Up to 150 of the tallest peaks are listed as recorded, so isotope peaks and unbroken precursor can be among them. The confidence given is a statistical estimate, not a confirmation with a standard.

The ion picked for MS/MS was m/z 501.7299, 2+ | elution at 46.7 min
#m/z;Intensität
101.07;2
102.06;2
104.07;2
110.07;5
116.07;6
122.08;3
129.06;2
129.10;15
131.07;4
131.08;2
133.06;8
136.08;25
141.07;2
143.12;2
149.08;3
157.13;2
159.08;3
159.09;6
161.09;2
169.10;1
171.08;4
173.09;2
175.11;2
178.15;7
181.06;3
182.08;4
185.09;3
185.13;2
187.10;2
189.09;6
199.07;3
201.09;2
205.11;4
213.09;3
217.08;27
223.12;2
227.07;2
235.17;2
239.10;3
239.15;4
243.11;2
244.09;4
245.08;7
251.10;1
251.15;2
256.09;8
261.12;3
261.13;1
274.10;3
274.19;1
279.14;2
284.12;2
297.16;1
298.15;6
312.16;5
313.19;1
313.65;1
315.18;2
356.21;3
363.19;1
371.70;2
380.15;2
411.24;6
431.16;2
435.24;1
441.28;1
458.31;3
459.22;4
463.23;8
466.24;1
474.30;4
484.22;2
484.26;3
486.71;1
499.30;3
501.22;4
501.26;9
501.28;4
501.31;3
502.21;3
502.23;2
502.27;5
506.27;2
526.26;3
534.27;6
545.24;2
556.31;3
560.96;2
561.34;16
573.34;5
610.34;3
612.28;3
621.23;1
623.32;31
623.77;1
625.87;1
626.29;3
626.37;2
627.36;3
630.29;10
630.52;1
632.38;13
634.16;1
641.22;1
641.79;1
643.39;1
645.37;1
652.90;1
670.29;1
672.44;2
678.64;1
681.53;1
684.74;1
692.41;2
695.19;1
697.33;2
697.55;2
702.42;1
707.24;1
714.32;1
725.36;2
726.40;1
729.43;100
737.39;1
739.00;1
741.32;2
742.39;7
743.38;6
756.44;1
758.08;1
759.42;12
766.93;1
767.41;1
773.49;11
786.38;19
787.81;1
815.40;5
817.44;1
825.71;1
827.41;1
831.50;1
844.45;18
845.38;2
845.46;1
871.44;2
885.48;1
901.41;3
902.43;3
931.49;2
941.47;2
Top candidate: TDYPDIHAA
Reliability: 0.99
Other candidates: none close
Modified residues: none | Elemental formula: C44H63N11O16 | Calculated monoisotopic mass: 1001.4454 Da | Backbone bonds with an ion: 7 of 8 | Source protein: Kinetochore-associated protein 1 (KNTC1, P50748) | Residues: 1792-1800 | Organism: Homo sapiens | Measured neutral mass: 1001.445 Da
Peak labels:
161.09 y2+
298.15 y3+
411.24 y4+
526.26 y5+
623.32 y6+
312.16 y6++
786.38 y7+
901.41 y8+
217.08 b2+
380.15 b3+
199.07 b2-H2O+
189.09 a2+
463.23 int PDIH
534.27 int PDIHA
110.07 immonium H
136.08 immonium Y
Further peaks fit a co-eluting peptide: DEWKAIQN (2+), giving y1+ 133.06, b2+ 245.08, y2+ 261.12, b3+ 431.16, y5+ 573.34, b5+ 630.29, b6+ 743.38, y6+ 759.42, b7+ 871.44

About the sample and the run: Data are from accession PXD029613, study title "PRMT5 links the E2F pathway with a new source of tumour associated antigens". organism=Homo sapiens. The sample: strain: HCT116; material: colon cancer cells. The peptides were not produced by a protease digestion step. Spectra were acquired on Orbitrap Fusion Lumos.